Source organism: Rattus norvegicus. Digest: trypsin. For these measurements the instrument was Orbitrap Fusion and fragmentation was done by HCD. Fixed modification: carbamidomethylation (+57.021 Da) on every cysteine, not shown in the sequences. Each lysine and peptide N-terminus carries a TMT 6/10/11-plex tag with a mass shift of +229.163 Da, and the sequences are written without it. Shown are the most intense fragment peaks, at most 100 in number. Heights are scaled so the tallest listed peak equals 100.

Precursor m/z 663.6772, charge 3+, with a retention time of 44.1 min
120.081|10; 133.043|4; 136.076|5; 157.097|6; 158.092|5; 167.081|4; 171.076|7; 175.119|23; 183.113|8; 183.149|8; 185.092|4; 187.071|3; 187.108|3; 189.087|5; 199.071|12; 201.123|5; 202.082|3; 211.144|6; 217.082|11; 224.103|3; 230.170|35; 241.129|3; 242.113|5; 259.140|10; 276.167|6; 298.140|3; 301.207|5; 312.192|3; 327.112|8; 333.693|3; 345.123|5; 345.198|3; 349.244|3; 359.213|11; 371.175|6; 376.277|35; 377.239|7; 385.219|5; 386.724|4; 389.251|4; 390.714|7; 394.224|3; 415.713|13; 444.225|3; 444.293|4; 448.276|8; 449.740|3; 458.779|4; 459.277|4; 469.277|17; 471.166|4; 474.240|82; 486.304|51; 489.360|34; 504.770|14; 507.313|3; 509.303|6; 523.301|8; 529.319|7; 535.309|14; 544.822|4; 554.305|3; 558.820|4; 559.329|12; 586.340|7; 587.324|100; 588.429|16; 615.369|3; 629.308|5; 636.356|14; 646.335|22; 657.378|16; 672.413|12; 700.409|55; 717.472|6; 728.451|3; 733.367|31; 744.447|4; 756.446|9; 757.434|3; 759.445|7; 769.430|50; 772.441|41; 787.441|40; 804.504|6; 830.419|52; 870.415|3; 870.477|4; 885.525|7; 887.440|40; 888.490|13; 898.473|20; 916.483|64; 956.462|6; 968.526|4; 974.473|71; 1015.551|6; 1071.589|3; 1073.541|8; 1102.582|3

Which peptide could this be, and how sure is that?
1) EDLLSEVSGPSCPLTR | 99%

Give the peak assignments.
133.043 immonium C(cam), 157.097 internal PS-CO, 158.092 y1-NH3, 167.081 internal PS-H2O, 175.119 y1, 183.113 internal LS-H2O, 183.149 internal PL-CO, 185.092 internal PS, 187.108 internal VS, 189.087 internal SE-CO, 199.071 internal SE-H2O, 201.123 internal LS, 211.144 internal PL, 217.082 internal SE, 224.103 internal SGP-H2O, 230.170 cleaved tag, 242.113 internal SGP, 259.140 y2-NH3, 276.167 y2, 312.192 internal PLT, 327.112 internal PSC-H2O, 345.123 internal PSC, 359.213 b1, 371.175 internal CPL, 389.251 y3, 415.713 y7²⁺, 444.225 y8²⁺, 469.277 y4-NH3, 474.240 b2, 486.304 y4, 559.329 a3, 587.324 b3, 629.308 y5-NH3, 646.335 y5, 672.413 a4, 700.409 b4, 733.367 y6, 759.445 a5, 769.430 b5-H2O, 787.441 b5, 830.419 y7, 870.415 y8-NH3, 887.440 y8, 888.490 a6, 898.473 b6-H2O, 916.483 b6, 956.462 y9-H2O, 974.473 y9, 1015.551 b7, 1073.541 y10, 1102.582 b8
Likely interfering peptide: ASAELALGENSEVLK (3+), giving 376.277 y1, 459.277 b3, 489.360 y2, 588.429 y3, 717.472 y4, 772.441 b6, 804.504 y5, 885.525 b7, 1071.589 b9